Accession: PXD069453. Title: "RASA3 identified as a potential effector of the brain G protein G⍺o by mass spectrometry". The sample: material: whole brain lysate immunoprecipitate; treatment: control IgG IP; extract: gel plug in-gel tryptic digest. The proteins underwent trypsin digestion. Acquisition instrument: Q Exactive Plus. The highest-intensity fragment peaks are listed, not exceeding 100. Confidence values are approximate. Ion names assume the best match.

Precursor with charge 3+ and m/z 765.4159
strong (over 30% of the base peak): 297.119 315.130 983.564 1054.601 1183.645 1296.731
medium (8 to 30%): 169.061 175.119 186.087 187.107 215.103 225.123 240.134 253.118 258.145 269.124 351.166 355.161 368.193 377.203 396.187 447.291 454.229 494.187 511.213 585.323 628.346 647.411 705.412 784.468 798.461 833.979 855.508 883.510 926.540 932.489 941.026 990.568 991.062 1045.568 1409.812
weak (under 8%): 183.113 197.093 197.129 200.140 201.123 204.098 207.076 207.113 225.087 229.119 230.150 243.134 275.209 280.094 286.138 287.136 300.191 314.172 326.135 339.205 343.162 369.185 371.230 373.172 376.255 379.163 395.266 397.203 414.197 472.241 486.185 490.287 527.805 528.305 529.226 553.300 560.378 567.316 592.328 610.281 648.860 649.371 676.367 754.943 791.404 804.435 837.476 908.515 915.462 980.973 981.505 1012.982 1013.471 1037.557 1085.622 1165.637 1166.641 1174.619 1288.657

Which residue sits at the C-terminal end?
It is lysine (K).

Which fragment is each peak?
b2-H2O 169.061; internal-SL-H2O 183.113; internal-GQ 186.087; internal-SV 187.107; internal-SL 201.123; internal-VD 215.103; internal-LE-H2O 225.123; internal-TK 230.150; internal-VAS-H2O 240.134; internal-LE 243.134; internal-VAS 258.145; y2 275.209; internal-DVA 286.138; a3 287.136; b3-H2O 297.119; internal-SVL 300.191; internal-VDV 314.172; b3 315.130; internal-QVD 343.162; internal-ASVL 371.230; internal-DVAS 373.172; y3 376.255; b4-H2O 396.187; b4 414.197; y4 447.291; b5-H2O 511.213; y11++ 527.805; y11++ isotope 528.305; b5 529.226; y5 560.378; y12++ 592.328; b6-H2O 610.281; y6 647.411; y14++ 705.412; y15++ 754.943; y7 784.468; y16++ 798.461; y17++ 833.979; y8 855.508; y18++ 883.510; y9 926.540; y19++ 941.026; y10 983.564; y20++ 990.568; y20++ isotope 991.062; y11 1054.601; y12-H2O 1165.637; y12-H2O isotope 1166.641; y12 1183.645; y13 1296.731; y14 1409.812

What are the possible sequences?
EGQVDVASVLLEAGAAHSLATKK [secure]

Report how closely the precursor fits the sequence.
From the calculated m/z, 765.4165, an error of -0.8 ppm follows.

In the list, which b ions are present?
b3, b4 and b5.

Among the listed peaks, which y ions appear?
y2, y3, y4, y5, y6, y7, y8, y9, y10, y11, y12, y13, y14, y15, y16, y17, y18, y19 and y20.